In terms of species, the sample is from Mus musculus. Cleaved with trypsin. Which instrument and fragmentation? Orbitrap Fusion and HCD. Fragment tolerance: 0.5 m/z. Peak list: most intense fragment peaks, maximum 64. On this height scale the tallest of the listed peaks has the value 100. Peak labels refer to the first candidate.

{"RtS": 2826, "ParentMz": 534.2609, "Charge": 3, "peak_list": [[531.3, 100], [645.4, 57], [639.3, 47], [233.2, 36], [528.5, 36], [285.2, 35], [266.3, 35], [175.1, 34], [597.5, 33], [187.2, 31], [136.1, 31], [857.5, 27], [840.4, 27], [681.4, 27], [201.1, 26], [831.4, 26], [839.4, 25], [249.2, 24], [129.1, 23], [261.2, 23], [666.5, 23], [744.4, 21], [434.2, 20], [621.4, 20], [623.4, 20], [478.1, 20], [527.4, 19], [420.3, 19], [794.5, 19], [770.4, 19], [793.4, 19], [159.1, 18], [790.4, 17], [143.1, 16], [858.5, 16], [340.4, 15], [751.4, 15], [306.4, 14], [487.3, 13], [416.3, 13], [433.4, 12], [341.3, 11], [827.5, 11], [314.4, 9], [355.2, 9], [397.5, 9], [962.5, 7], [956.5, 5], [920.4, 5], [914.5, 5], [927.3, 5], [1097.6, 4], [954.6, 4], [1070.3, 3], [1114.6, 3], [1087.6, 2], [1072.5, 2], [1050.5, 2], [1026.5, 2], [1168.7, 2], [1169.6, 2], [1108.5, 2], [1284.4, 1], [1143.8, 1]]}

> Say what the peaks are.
{"175.1": "y1", "434.2": "y4", "531.3": "y5", "266.3": "y5(2+)", "645.4": "y6", "744.4": "y7", "831.4": "y8", "962.5": "y9", "285.2": "b2", "143.1": "b2(2+)", "639.3": "b6", "770.4": "b7", "857.5": "b8", "956.5": "b9", "621.4": "b6-H2O", "839.4": "b8-H2O", "420.3": "b8-H2O(2+)", "416.3": "y8(2+) or y4-H2O", "528.5": "precursor-H2O(3+)", "858.5": "b8 13C"}

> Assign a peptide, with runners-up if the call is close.
- HFPGSLMSVNPGMAR (high)

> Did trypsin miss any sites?
Count: 0.

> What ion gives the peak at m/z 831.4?
The identity of the m/z 831.4 peak is y8: the last 8 residues (SVNPGMAR), charge 1+.

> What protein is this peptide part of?
Phosphatidylserine decarboxylase proenzyme, mitochondrial (Pisd, Q8BSF4), residues 276 to 290.